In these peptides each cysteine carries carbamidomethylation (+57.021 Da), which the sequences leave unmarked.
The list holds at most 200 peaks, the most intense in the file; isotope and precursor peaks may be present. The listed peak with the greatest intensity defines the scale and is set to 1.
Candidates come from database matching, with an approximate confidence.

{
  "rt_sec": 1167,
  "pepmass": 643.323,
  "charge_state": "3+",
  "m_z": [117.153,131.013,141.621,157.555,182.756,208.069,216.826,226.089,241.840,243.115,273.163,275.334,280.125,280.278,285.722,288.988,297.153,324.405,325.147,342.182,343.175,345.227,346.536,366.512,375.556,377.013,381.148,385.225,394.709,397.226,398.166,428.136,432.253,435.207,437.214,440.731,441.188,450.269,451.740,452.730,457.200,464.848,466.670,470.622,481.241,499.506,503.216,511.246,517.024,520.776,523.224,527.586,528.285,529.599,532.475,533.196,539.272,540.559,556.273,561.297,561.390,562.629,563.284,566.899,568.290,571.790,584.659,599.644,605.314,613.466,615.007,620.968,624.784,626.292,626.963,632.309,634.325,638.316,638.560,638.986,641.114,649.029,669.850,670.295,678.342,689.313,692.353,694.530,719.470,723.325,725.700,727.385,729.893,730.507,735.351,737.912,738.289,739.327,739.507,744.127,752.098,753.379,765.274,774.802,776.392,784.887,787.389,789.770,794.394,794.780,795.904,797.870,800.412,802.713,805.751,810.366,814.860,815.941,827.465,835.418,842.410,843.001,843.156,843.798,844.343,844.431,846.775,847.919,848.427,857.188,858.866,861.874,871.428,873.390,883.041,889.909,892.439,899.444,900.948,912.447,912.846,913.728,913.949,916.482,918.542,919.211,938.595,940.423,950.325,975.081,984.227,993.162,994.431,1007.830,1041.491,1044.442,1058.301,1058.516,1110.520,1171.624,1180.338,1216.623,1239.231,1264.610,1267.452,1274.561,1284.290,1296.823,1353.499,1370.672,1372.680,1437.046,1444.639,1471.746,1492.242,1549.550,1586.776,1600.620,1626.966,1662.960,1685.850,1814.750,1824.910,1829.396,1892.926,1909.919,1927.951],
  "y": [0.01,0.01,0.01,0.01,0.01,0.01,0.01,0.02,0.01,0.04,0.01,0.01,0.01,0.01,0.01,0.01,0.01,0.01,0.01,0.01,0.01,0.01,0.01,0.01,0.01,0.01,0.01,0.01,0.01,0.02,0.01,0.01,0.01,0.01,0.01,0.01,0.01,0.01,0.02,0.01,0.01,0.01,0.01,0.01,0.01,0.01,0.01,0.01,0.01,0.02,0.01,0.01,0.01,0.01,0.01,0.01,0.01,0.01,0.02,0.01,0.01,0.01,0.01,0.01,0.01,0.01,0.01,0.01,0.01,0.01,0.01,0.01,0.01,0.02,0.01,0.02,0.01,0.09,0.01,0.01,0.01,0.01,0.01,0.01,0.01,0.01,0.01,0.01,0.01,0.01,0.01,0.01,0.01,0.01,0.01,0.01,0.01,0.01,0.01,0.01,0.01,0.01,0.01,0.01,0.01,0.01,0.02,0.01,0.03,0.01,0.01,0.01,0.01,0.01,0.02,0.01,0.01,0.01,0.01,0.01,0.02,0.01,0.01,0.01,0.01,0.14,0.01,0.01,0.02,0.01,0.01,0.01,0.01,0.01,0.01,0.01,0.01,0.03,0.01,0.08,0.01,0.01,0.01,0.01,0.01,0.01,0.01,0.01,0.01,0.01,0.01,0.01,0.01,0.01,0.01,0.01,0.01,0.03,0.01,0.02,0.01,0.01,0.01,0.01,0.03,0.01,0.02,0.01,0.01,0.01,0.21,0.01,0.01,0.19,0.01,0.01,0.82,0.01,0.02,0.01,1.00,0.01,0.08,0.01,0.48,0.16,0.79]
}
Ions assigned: 325.147: b3-NH3 | 342.182: b3 | 345.227: y3 | 457.200: b4 | 529.599: y14^3 | 556.273: b5 | 561.297: y5 | 634.325: y11-H2O^2 | 678.342: y12-NH3^2 | 727.385: y13-H2O^2 | 739.327: b7-H2O | 784.887: y14-H2O^2 | 787.389: y7 | 1041.491: y9-NH3 | 1058.516: y9 | 1171.624: y10 | 1372.680: y12 | 1471.746: y13 | 1586.776: y14 | 1685.850: y15 | 1927.951: p
Top hit: NQVDVSNLRDPETDAVR, 0.35; or something unlisted, 0.65

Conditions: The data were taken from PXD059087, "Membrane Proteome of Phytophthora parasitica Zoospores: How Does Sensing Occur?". The sample material stems from Phytophthora nicotianae. Experimental condition: material: zoospore flagella membrane fraction; time: zoospore stage; medium: V8 liquid medium, then 2% water agar for 7 days, zoospores released in water; extract: membrane-enriched (Mem-PER), SDS-PAGE gel band in-gel tryptic digest. The protein sample was treated with trypsin for digestion. Acquired on timsTOF Pro.